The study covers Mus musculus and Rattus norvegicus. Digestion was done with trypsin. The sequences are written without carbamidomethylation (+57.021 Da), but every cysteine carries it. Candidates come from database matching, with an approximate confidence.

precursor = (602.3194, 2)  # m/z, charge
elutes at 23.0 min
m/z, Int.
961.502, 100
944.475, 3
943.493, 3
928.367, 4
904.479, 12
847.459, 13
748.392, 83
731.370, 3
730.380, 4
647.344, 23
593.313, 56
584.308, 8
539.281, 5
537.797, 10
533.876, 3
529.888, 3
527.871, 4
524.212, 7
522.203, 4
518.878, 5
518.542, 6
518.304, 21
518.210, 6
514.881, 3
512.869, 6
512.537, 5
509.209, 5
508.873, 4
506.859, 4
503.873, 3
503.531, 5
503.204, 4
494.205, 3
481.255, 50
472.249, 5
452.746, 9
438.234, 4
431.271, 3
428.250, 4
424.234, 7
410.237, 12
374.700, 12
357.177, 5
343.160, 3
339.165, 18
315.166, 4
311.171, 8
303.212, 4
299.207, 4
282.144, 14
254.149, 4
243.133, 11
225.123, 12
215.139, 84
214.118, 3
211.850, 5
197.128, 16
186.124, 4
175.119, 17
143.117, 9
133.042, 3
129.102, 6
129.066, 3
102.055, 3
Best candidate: EIGGVTESQKR
Confidence: 0.99
Modified residues: none
Precursor error: -1.1 ppm
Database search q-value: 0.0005
Measured neutral mass: 1202.624 Da
Order taken from the database: none
Identified fragments: 102.055 = a1 | 175.119 = y1 | 214.118 = internal GGV | 215.139 = a2 | 225.123 = b2-H2O | 243.133 = b2 | 282.144 = b3-H2O | 303.212 = y2 | 315.166 = internal GGVT | 339.165 = b4-H2O | 357.177 = b4 | 374.700 = y6++ | 424.234 = y7++ | 431.271 = y3 | 438.234 = b5-H2O | 452.746 = y8++ | 472.249 = y9-H2O++ | 481.255 = y9++ | 518.304 = y4 | 537.797 = y10++ | 539.281 = b6-H2O | 593.313 = parent-H2O++ | 647.344 = y5 | 730.380 = y6-H2O | 731.370 = y6-NH3 | 748.392 = y6 | 847.459 = y7 | 904.479 = y8 | 943.493 = y9-H2O | 944.475 = y9-NH3 | 961.502 = y9